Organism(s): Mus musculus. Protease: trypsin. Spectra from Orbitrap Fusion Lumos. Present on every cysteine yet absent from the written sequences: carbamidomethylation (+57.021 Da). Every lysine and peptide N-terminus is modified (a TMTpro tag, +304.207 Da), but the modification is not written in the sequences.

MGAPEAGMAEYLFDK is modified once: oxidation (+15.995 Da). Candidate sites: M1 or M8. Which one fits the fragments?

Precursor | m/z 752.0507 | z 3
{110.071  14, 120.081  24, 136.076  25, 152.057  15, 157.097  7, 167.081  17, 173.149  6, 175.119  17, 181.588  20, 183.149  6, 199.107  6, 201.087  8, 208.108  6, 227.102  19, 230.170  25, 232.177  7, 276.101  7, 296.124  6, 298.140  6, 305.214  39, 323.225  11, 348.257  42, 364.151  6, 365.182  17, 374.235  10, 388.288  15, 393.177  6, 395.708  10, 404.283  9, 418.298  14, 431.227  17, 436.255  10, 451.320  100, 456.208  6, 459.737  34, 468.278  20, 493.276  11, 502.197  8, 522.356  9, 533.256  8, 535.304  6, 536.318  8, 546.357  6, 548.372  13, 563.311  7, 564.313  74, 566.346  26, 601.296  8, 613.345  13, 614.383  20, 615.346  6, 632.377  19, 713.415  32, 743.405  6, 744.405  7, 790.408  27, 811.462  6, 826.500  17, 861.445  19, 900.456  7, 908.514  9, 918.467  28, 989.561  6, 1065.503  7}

M8 fits b3 at 564.313, b5 at 790.408 and b7 at 918.467; the alternative, M1, fails to. The location is M8: MGAPEAGM(+15.99)AEYLFDK.

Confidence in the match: 99%
Peak labels:
m/z 120.081: imm F
m/z 136.076: imm Y
m/z 199.107: internal PE-28
m/z 201.087: internal EA
m/z 227.102: internal PE
m/z 276.101: internal AGM(+15.99)
m/z 298.140: internal APE
m/z 305.214: whole tag
m/z 364.151: internal AEY
m/z 436.255: b1
m/z 451.320: y1
m/z 493.276: b2
m/z 502.197: internal PEAGM(+15.99)
m/z 536.318: a3
m/z 564.313: b3
m/z 566.346: y2
m/z 713.415: y3
m/z 790.408: b5
m/z 826.500: y4
m/z 861.445: b6
m/z 900.456: b7-18
m/z 918.467: b7
m/z 989.561: y5
m/z 1065.503: b8